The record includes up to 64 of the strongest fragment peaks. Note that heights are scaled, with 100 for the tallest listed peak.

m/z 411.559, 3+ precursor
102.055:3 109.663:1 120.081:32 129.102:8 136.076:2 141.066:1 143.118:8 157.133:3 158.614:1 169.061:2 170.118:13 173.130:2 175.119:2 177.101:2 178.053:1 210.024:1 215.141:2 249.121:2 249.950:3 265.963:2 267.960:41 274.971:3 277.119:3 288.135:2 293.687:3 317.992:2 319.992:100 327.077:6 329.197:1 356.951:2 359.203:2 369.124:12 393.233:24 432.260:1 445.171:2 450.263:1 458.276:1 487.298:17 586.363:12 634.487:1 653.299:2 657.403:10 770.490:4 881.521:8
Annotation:
immonium F: 120.081
y4+: 487.298
y5+: 586.363
y6+: 657.403
y8-H2O+: 881.521
y1-H2O+: 129.102
y7+: 770.490
a1+: 102.055
y5++: 293.687
b2-H2O+: 169.061
b4-H2O+: 445.171
y8++: 450.263
Peptide call: EGFELAVSRPK
Estimated confidence: very strong
Could also be: nothing close
Elemental formula: C55H89N15O17 | Monoisotopic mass: 1231.6561 Da | Cleavages seen: 5 of 10 | Organism: Escherichia coli | Neutral mass: 1231.655 Da

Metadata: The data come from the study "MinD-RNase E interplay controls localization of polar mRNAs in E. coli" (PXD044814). Material from Escherichia coli was analysed. Experimental condition: strain: chi1488 (minicell-producing); material: minicells (cell poles); extract: anti-GFP pull-down of MS2-GFP-bound RNA, on-bead tryptic digest. Proteins were cut into peptides with trypsin. These spectra were measured on Q Exactive Plus. These are deconvoluted peaks, so an ion of higher charge, the precursor included, can appear at its 1+ m/z.